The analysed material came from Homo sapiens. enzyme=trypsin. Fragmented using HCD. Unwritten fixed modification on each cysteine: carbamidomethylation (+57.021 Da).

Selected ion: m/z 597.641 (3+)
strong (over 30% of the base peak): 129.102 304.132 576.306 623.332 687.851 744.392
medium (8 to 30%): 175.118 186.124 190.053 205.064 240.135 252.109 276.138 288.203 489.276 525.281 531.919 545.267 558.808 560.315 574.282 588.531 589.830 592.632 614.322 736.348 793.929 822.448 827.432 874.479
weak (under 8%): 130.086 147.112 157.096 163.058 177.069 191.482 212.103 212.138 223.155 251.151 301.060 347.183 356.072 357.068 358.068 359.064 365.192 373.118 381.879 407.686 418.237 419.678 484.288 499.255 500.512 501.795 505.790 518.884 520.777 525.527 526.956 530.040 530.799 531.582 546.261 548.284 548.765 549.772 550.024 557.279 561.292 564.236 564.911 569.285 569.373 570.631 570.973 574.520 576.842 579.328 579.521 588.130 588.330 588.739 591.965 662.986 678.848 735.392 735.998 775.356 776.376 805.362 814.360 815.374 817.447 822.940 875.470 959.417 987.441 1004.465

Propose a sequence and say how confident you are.
  M[Oxidation]GVLEEGGKGKEAAGSVR: near certain

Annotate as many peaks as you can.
{"129.102": "internal-GV-CO", "157.096": "internal-GV", "175.118": "y1", "177.069": "a2", "186.124": "internal-GK", "205.064": "b2", "240.135": "b3-CH4SO", "276.138": "a3", "304.132": "b3", "418.237": "y4", "489.276": "y5", "501.795": "y10^2+", "546.261": "b5", "558.808": "y12^2+", "560.315": "y6", "576.306": "parent-CH4SO^3+", "591.965": "parent-NH3^3+", "614.322": "y13-H2O^2+", "623.332": "y13^2+", "678.848": "y14-H2O^2+", "687.851": "y14^2+", "735.392": "y15-H2O^2+", "744.392": "y15^2+", "793.929": "y16^2+", "817.447": "y8", "822.448": "y17^2+", "874.479": "y9"}

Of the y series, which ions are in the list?
y1, y4, y5, y6, y8, y9, y10, y12, y13, y14, y15, y16 and y17.

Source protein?
G patch domain-containing protein 4 (GPATCH4, Q5T3I0), residues 303 to 320.